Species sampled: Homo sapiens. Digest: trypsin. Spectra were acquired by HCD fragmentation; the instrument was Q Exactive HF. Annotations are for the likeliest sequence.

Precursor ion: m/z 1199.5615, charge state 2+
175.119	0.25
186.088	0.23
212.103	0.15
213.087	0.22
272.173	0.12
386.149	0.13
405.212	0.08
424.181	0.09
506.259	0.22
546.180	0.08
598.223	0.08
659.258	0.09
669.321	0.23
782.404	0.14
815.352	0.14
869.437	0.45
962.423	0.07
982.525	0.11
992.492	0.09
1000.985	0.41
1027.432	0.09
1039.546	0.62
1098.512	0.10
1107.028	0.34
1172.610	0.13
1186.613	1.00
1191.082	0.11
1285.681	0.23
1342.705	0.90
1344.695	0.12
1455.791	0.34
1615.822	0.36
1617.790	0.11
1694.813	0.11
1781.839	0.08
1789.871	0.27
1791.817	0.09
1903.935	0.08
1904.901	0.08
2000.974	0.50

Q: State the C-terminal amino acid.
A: R = arginine.

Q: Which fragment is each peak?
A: y1 at 175.12, b2 at 186.09, int. NP at 212.10, int. PD at 213.09, int. PNC[Propionamide] at 386.15, y3 at 405.21, int. NPDP at 424.18, y4 at 506.26, int. PNC[Propionamide]C[Carbamidomethyl] at 546.18, y5 at 669.32, y6 at 782.40, y7 at 869.44, y8 at 982.53, y17++ at 1000.99, y9 at 1039.55, y19-NH3++ at 1098.51, y19++ at 1107.03, y10 at 1186.61, y11 at 1285.68, y12 at 1342.71, y13 at 1455.79, y14 at 1615.82, y15 at 1789.87, y17 at 2000.97

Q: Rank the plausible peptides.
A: ANPDPNC[Propionamide]C[Carbamidomethyl]LGVFGLSLYTTER (very likely, 90%)

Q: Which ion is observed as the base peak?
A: Assignment for m/z 1186.613: y10, i.e. the last 10 residues (FGLSLYTTER), charge 1+.

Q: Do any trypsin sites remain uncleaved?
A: Count: 0.

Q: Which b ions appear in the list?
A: b2.